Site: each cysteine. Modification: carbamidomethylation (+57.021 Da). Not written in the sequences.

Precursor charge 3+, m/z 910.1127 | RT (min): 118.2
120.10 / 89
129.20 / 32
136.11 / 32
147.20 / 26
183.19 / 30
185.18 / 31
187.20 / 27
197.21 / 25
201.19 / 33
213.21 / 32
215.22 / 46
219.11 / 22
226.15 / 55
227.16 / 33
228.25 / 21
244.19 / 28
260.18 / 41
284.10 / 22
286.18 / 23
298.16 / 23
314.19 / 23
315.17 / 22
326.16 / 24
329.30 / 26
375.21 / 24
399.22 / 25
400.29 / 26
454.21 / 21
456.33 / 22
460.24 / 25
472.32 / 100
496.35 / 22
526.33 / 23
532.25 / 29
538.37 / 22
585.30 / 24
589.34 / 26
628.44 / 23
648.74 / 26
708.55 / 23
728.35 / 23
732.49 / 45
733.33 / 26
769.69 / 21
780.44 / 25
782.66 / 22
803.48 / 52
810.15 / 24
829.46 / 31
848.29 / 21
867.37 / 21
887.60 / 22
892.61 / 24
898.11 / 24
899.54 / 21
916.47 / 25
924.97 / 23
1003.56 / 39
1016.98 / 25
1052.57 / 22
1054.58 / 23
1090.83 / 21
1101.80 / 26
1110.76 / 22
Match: TDIGDYDSPGFDDLTLSLAFLPDIK
Confidence in the match: 0.90
Molecular formula: C124H186N26O43 | Calculated monoisotopic mass: 2727.3167 Da | Precursor mass error: -0.2 ppm | Share of listed intensity explained: 34% | Bond coverage: 10 of 24
Fragment annotation: [(120.10, "imm F"), (129.20, "y1-H2O"), (136.11, "imm Y"), (147.20, "y1"), (260.18, "y2"), (375.21, "y3"), (472.32, "y4"), (585.30, "y5"), (732.49, "y6"), (733.33, "y6 isotope"), (803.48, "y7"), (867.37, "b8"), (898.11, "b17-H2O++"), (899.54, "y8-NH3"), (916.47, "y8"), (1003.56, "y9")]

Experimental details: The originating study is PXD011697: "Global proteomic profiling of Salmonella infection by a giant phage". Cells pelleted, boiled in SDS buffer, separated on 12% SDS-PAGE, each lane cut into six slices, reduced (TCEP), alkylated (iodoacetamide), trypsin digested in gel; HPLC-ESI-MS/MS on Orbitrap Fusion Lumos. Sample details: organism: Salmonella enterica serovar Typhimurium; material: cells; medium: M9CA medium with glucose. The digestion used trypsin. The experiment used Orbitrap Fusion Lumos as its mass spectrometer. Fragments were measured at unit resolution, so match them within 0.5 m/z.